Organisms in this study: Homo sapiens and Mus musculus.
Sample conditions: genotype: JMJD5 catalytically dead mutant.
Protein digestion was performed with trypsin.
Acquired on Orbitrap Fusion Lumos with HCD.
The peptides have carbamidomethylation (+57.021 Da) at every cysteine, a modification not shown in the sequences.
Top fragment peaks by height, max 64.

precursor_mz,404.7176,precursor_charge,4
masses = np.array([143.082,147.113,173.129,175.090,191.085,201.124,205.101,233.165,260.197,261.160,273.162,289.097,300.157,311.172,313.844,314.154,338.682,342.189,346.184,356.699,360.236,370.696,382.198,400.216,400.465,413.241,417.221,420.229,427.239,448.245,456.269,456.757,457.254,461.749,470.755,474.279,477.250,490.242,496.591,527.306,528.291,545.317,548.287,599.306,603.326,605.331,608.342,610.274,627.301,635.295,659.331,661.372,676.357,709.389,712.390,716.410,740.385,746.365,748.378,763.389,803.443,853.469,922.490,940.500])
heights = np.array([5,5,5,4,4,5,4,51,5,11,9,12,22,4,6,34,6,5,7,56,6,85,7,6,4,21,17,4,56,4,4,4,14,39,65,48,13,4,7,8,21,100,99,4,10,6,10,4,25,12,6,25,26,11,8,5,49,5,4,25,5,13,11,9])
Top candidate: HDRAFLLSMANRGK (confidence 99%)
Calculated monoisotopic mass: 1614.8413 Da | Mass error: +0.0 ppm | Cleavages seen: 9 of 13 | Neutral mass: 1614.841 Da | Stretches of unproven order: H1-R3, A4-F5, R12-G13
Identified fragments: 147.113 = y1, 173.129 = internal LS-CO, 201.124 = internal LS, 205.101 = b3^2+, 273.162 = y5^2+, 314.154 = b5^2+, 338.682 = y6^2+, 342.189 = internal ANR, 360.236 = y3, 370.696 = b6^2+, 382.198 = y7^2+, 400.216 = parent-H2O^4+, 400.465 = parent-NH3^4+, 427.239 = b7^2+, 456.269 = y4-H2O, 457.254 = y4-NH3, 461.749 = b8-H2O^2+, 470.755 = b8^2+, 474.279 = y4, 490.242 = internal DRAF, 528.291 = y5-NH3, 545.317 = y5, 599.306 = a5, 610.274 = b5-NH3, 627.301 = b5, 659.331 = y6-NH3, 676.357 = y6, 712.390 = a6, 740.385 = b6, 746.365 = y7-NH3, 763.389 = y7, 853.469 = b7, 922.490 = b8-H2O, 940.500 = b8
Looks chimeric with: FLAGCLK (2+), giving 260.197 = y2, 261.160 = b2, 420.229 = y3, 477.250 = y4, 548.287 = y5, 661.372 = y6